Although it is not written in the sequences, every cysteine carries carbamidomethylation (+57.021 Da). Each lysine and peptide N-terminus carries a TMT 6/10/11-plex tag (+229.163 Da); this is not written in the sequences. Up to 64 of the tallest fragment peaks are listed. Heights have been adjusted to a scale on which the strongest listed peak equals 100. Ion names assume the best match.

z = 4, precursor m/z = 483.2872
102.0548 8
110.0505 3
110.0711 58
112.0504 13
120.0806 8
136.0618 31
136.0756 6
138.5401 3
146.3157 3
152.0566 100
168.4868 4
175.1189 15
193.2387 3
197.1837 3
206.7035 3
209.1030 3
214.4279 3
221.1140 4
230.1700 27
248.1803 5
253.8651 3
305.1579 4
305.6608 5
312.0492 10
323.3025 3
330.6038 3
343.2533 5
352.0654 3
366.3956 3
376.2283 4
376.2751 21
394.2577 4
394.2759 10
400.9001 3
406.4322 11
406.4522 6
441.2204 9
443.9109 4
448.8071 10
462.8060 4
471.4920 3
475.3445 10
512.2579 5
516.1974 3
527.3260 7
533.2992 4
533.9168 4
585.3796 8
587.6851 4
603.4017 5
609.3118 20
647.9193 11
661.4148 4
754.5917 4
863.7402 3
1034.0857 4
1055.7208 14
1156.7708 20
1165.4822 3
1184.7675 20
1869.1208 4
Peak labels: y1 (175.1189) | y3 (441.2204) | y3^2 (221.1140) | y4 (512.2579) | y5 (609.3118) | y5^2 (305.1579) | b1 (343.2533) | b3 (585.3796) | b5 (1055.7208) | b6 (1184.7675) | b7^2 (661.4148) | a6 (1156.7708) | immonium E (102.0548) | immonium H (110.0711) | intact tag (230.1700)
Proposed peptide: LIELKEHPAHER
Probability correct: 99%
Alternative assignments: -
Mods: only the fixed ones
Formula: C81[13C]8H146N22[15N]2O23
Mass error: -0.2 ppm
Explained intensity: 38%
Backbone bonds with an ion: 8 of 11
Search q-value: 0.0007
From protein: Coatomer subunit beta (COPB1, P53618)
Residues: 305-316
Observed mass: 1929.120 Da
Order taken from the database: I2-E3, L4-K5, H10-E11

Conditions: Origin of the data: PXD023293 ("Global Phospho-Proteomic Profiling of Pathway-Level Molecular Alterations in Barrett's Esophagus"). The sample was sourced from Homo sapiens. Recorded for this sample: material: esophageal biopsy; multiplexed: Barrett's esophagus, paired adjacent normal and non-Barrett's control biopsies. Peptides were produced with trypsin as the protease. MS instrument: Q Exactive HF-X. Fragment peaks have been charge-reduced to 1+ wherever their charge could be determined.